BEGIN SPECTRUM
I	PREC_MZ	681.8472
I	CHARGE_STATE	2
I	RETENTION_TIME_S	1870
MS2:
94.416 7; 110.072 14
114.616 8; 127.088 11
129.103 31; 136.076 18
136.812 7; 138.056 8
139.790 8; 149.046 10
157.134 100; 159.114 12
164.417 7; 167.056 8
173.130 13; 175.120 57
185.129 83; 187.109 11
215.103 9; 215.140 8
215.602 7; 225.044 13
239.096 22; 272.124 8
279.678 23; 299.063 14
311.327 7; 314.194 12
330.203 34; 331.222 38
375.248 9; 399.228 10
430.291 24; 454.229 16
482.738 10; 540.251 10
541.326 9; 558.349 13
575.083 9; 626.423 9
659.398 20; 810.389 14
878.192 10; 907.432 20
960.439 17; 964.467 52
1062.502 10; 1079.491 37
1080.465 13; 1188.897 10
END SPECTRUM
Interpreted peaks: y1 = 175.12, y2 = 331.22, y3 = 430.29, y4 = 558.35, y5 = 659.40, y6 = 810.39, y7 2+ = 454.23, y8 = 964.47, y8 2+ = 482.74, y9 = 1079.49, y9 2+ = 540.25, b2 = 185.13, b4 = 399.23, y2-NH3 = 314.19, y4-NH3 = 541.33, a2 = 157.13, int VD-CO = 187.11, int VD = 215.10, int VDG = 272.12
Proposed sequence: ALVDGPC[+47.9847]TQVRR
Match confidence: 0.90
Alternative assignments: none in contention
Modifications: trioxidation on C7
Molecular formula: C54H95N19O20S
Calculated mass: 1361.6721 Da
Error: +5.6 ppm
Cleavages seen: 10 of 11
From protein: Large ribosomal subunit protein eL14 (RPL14, P50914)
Location: 36-47
Neutral mass: 1361.680 Da
Order not fixed by the main ion series: A1-L2

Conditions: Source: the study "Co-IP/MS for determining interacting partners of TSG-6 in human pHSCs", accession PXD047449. The sample derives from Homo sapiens. Conditions of this sample: material: primary hepatic stellate cells; treatment: recombinant His-tagged TSG-6; time: 2 h; extract: anti-His tag co-immunoprecipitation. The digestion used trypsin. The spectra come from Orbitrap Fusion, and fragmentation was by HCD.